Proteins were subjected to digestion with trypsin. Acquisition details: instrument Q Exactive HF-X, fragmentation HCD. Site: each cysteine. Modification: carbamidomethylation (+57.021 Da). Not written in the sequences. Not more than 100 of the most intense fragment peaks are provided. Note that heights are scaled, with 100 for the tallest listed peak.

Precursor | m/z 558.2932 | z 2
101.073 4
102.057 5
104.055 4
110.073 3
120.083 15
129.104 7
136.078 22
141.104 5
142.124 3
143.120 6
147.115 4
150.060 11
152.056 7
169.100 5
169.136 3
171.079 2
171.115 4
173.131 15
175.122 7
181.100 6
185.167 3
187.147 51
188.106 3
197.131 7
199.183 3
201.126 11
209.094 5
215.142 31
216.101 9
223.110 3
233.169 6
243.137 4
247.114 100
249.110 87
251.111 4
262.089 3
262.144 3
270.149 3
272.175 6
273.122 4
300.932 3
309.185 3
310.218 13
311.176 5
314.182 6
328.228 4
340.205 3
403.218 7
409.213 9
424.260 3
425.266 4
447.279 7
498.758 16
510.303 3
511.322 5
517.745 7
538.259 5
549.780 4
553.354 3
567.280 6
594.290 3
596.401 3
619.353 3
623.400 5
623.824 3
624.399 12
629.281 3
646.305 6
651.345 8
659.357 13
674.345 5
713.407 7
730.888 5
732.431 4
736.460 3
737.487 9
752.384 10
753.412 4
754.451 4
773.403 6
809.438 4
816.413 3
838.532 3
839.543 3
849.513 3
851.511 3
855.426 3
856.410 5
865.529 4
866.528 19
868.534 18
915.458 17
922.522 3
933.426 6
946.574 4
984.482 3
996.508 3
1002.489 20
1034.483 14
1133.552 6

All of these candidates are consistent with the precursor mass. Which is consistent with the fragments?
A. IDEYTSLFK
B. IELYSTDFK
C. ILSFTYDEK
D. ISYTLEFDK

Option D. Per candidate, the matched b and y ions number 2 for A, 4 for B, 2 for C and 9 for D.

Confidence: very strong, 99%
Ion assignments:
immonium E 102.057
immonium F 120.083
y1-H2O 129.104
immonium Y 136.078
y1 147.115
a2 173.131
b2 201.126
y2 262.144
y3 409.213
y4 538.259
p-NH3²⁺ 549.780
y5 651.345
y6 752.384
y7 915.458
y8-H2O 984.482
y8 1002.489
Probable co-eluting peptide: TLLTLVTCNPDGSKR (3+, m/z 558.97): y1 175.122, b2 215.142, b3 328.228, y6 659.357, y7 773.403, y9 1034.483, y10 1133.552